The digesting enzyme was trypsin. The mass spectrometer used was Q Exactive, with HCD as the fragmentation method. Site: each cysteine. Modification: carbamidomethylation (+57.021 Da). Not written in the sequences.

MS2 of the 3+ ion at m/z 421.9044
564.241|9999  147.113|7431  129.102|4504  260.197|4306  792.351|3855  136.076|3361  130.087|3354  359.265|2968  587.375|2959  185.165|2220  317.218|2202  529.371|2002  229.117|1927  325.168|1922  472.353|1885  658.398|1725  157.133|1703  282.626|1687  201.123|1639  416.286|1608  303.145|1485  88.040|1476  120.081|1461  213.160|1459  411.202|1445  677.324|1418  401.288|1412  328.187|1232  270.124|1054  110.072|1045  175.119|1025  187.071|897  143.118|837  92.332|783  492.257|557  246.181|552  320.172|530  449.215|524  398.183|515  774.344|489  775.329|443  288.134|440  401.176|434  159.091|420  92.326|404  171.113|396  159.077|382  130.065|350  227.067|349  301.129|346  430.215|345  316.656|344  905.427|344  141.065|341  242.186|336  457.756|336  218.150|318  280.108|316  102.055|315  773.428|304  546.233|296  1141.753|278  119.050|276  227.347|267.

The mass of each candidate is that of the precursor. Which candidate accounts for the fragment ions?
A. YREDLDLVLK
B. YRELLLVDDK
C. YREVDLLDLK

Select A (YREDLDLVLK). b and y ions matched to peaks: 12 for A, 3 for B and 4 for C.

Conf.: firm, 99%
Peak assignments: b4 = 564.241, y1 = 147.113, y1-H2O = 129.102, y2 = 260.197, b6 = 792.351, imm(Y) = 136.076, y1-NH3 = 130.087, y3 = 359.265, y5 = 587.375, int(LV-CO) = 185.165, int(DL) = 229.117, y4 = 472.353, b4²⁺ = 282.626, int(DL-CO) = 201.123, b2-NH3 = 303.145, imm(D) = 88.040, int(LV) = 213.160, b5 = 677.324, int(DLV) = 328.187, b2 = 320.172, b3 = 449.215, b6-H2O = 774.344, b6-NH3 = 775.329, int(RED) = 401.176, b7 = 905.427, y2-H2O = 242.186, imm(E) = 102.055, b4-H2O = 546.233